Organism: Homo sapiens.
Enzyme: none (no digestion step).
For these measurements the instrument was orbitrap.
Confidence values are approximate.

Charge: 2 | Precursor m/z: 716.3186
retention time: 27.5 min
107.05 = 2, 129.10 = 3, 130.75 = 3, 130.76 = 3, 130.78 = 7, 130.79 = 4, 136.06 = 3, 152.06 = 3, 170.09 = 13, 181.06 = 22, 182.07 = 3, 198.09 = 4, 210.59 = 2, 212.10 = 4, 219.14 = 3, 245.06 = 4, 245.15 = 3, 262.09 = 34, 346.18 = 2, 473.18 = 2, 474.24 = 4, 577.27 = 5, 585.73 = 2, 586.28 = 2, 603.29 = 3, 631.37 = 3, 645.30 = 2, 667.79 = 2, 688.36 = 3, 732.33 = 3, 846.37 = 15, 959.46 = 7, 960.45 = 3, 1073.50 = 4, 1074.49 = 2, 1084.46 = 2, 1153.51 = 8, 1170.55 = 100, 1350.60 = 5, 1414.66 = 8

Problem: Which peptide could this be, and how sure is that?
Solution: NM(+15.99)PNLNEEQRNG - 99%

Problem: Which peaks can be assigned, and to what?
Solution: 198.09 [b2-64], 212.10 [internal PN], 245.06 [b2-17], 262.09 [b2], 346.18 [y3], 473.18 [b4], 474.24 [y4], 577.27 [y10-17(2+)], 603.29 [y5], 732.33 [y6], 846.37 [y7], 959.46 [y8], 1073.50 [y9], 1153.51 [y10-17], 1170.55 [y10]

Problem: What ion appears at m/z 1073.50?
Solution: m/z 1073.50 is y9: the last 9 residues (NLNEEQRNG), charge 1+.

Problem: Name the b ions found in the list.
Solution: b2 and b4.